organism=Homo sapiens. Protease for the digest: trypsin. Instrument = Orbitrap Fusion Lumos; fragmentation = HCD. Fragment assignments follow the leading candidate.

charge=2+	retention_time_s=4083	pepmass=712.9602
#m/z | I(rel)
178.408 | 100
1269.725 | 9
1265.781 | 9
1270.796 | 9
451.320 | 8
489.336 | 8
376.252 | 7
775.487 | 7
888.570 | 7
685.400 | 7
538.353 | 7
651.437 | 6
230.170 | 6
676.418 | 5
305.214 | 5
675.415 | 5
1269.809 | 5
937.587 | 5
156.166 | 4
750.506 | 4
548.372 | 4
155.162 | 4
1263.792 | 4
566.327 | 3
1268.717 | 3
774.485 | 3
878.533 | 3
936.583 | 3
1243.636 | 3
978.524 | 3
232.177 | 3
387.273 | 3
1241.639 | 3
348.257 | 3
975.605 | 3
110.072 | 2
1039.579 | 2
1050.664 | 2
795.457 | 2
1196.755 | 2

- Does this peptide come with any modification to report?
  Yes. Modification list: a TMTpro tag on the N-terminus and a TMTpro tag on K7.

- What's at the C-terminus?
  It is lysine (K).

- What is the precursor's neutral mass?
  1423.906 Da, i.e. (m/z − 1.00728) × 2.

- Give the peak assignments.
  451.320 (y1), 489.336 (b2), 376.252 (b1), 538.353 (y2), 651.437 (y3), 305.214 (cleaved tag), 675.415 (b3), 750.506 (y4), 774.485 (b4), 936.583 (y5), 348.257 (a1)

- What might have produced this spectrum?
  [+304.2071]-ALWVISK[+304.2071], probability 99%